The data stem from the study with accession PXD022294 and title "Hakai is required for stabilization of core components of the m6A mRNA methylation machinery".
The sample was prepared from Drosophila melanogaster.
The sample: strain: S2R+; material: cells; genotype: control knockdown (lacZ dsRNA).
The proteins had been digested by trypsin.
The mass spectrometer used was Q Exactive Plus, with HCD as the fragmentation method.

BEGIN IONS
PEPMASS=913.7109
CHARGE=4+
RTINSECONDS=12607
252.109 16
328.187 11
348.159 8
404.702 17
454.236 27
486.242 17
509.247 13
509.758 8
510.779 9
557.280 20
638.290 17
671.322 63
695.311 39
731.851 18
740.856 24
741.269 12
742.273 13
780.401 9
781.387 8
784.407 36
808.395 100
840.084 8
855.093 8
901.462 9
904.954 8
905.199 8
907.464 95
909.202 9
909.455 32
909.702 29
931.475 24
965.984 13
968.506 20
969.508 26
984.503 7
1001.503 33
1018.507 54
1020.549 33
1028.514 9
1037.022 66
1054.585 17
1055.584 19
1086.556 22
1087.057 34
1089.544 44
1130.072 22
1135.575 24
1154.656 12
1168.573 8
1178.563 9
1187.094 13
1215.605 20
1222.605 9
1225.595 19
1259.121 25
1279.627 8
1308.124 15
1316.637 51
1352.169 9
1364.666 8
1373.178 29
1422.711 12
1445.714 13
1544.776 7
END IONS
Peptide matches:
#1 HNSGLEGIVIDSGNSVAAEEKVENIASFINASSHR	highly likely
Modifications: none; Elemental formula: C154H247N47O56; Backbone bonds with an ion: 27 of 34; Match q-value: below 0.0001; Order not shown by the fragments: H1-N2, S3-L5, E20-K21, S32-R35
Peak identities:
808.395: b8
907.464: b9
1037.022: y19++
671.322: y6
1018.507: y9
1316.637: y25++
1089.544: y10
695.311: b7
784.407: y7
1087.057: y20++ isotope
1020.549: b10
1001.503: y18++
909.455: precursor-NH3++++
1373.178: y26++
909.702: precursor-NH3++++ isotope
454.236: b9++
1259.121: y24++
931.475: y8
740.856: b15++
1135.575: b11
1086.556: y20++
1130.072: y21++
1215.605: y23++
557.280: y5
1225.595: b24++
731.851: b15-H2O++
638.290: b6
486.242: y4
404.702: b8++
252.109: b2
1308.124: y25-NH3++
1187.094: y22++
965.984: y17++
1445.714: y13
509.247: b5
1422.711: y27++
328.187: VID internal
1028.514: y19-NH3++
909.202: precursor-H2O++++
780.401: a8
1352.169: b27-H2O++
510.779: b10++
901.462: y16++
1222.605: b12
1364.666: y26-NH3++
509.758: y9++
781.387: b16-H2O++
1168.573: b23++
348.159: b7++
1279.627: b13
855.093: b25+++
1544.776: y14